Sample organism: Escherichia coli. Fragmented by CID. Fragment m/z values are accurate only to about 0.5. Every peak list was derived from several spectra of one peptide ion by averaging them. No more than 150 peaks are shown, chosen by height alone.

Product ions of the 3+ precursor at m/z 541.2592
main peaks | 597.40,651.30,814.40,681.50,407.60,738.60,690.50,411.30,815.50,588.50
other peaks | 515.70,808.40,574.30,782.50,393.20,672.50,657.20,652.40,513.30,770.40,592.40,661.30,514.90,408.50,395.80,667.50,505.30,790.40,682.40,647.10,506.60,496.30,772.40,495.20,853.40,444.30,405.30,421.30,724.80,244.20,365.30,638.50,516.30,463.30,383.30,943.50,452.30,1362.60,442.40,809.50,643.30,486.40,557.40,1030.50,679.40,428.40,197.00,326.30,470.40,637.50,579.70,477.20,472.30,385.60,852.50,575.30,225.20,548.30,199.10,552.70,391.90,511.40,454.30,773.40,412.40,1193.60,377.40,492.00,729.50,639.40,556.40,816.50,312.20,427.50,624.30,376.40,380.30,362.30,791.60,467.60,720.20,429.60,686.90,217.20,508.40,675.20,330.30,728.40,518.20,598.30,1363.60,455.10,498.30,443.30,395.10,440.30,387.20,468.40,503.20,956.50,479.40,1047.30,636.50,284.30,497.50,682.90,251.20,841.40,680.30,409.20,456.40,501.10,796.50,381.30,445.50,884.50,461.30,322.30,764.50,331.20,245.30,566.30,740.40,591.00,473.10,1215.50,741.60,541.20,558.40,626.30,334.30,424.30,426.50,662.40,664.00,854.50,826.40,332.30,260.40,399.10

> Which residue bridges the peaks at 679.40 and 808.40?
The difference is 129.00, which corresponds to glutamate (E), residue mass 129.04.

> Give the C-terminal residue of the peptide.
It is lysine (K).

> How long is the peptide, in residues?
Length: 13 residues.

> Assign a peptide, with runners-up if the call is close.
EISVYSEYDEFLK
Match confidence: firm, 99%
Alternative assignments: n/a

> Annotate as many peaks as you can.
y9++ = 597.40 | y5+ = 651.30 | y6+ = 814.40 | y11-H2O++ or b11++ = 681.50 | y6++ = 407.60 | b12++ = 738.60 | y11++ = 690.50 | b4-H2O+ = 411.30 | y6+ isotope = 815.50 | y9-H2O++ = 588.50 | y8++ = 515.70 | b7+ = 808.40 | b5-H2O+ = 574.30 | y5+ isotope = 652.40 | b5+ = 592.40 | b6-H2O+ = 661.30 | b7-H2O++ = 395.80 | b7-H2O+ = 790.40 | y10++ = 647.10 | y7+ = 943.50 | b7+ isotope = 809.50 | y8+ = 1030.50 | b6+ = 679.40 | b5-H2O+ isotope = 575.30 | b4-H2O+ isotope = 412.40 | y9+ = 1193.60 | b7-H2O+ isotope = 791.60 | b3+ = 330.30 | b6+ isotope = 680.30 | b10+ = 1215.50 | b6-H2O+ isotope = 662.40

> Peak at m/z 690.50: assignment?
The peak at m/z 690.50 belongs to y11++, i.e. the last 11 residues (SVYSEYDEFLK), charge 2+.

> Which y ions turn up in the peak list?
y5, y6, y7, y8, y9, y10 and y11.

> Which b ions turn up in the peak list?
b3, b5, b6, b7, b10 and b12.

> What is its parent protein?
Altronate oxidoreductase (uxaB, P0A6L7), residues 95 to 107.